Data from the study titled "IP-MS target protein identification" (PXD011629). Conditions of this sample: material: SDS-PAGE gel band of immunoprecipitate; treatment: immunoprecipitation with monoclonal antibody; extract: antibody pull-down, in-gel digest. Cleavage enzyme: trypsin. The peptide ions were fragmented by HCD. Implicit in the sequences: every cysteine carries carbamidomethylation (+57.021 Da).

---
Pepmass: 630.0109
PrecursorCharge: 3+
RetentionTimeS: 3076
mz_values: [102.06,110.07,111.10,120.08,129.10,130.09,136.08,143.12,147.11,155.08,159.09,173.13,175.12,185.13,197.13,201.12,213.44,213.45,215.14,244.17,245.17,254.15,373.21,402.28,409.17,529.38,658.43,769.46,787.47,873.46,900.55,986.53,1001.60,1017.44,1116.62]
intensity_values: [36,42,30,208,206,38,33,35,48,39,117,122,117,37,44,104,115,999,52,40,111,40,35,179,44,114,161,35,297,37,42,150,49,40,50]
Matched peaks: 147.11: y(1) +K, 529.38: y(4) +LIR, 658.43: y(5) +E, 787.47: y(6) +E, 900.55: y(7) +I, 1001.60: y(8) +T, 1116.62: y(9) +D, 201.12: b(2) +VT, 129.10: y(1)-H2O, 130.09: y(1)-NH3, 769.46: y(6)-H2O, 173.13: a(2), 102.06: imm. E, 159.09: imm. W
ID: VTKEQWDTIEELIRK (confidence 0.99)
Mods: none
Elemental formula: C84H138N22O27
Calculated monoisotopic mass: 1887.0102 Da
Share of listed intensity explained: 37%
Backbone bonds with an ion: 8 of 14
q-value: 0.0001
Source protein: 2,4-dienoyl-CoA reductase [(3E)-enoyl-CoA-producing], mitochondrial (DECR1, Q16698)
Residues: 317-331
Precursor neutral mass: 1887.011 Da
Order not fixed by the main ion series: V1-T2, K3-W6, L12-R14